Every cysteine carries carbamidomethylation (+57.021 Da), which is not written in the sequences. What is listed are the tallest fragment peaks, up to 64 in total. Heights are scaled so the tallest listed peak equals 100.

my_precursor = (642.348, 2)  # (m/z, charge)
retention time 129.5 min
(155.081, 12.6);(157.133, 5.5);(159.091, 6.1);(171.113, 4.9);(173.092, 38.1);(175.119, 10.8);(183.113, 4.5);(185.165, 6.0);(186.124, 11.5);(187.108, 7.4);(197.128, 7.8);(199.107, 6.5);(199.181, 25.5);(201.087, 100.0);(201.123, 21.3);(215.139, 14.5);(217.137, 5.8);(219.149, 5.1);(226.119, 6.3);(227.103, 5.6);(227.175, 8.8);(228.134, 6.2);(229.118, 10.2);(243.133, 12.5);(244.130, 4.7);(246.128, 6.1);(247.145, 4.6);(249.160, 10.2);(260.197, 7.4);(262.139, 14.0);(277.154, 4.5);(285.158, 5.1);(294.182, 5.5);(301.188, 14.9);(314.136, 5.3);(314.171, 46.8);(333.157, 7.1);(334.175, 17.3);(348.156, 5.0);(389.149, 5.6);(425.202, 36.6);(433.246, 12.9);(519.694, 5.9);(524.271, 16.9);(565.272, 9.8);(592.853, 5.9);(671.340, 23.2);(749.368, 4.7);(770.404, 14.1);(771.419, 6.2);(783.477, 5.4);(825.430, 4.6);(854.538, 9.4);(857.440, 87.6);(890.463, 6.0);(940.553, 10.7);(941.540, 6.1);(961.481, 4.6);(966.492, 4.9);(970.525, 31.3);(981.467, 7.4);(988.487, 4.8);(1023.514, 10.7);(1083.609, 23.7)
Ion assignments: 173.09 is a2 | 183.11 is int. IS-18 | 187.11 is int. SV | 199.18 is int. LI-28 | 201.09 is b2 | 201.12 is int. IS | 215.14 is int. EL-28 | 219.15 is int. VF-28 | 227.18 is int. LI | 243.13 is int. EL | 244.13 is y2-18 | 247.15 is int. VF | 262.14 is y2 | 314.17 is b3 | 334.18 is int. SVF | 425.20 is y3 | 433.25 is int. SVFV | 524.27 is y4 | 671.34 is y5 | 770.40 is y6 | 857.44 is y7 | 970.53 is y8 | 1083.61 is y9
Peptide call: AELISVFVYDK (very high)
PTMs: none
Intensity explained: 66%
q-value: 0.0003
Order taken from the database: A1-E2, D10-K11

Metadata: Sampled organism(s): Aquifex aeolicus. The protease here was trypsin. Instrument: Q Exactive; fragmentation: HCD.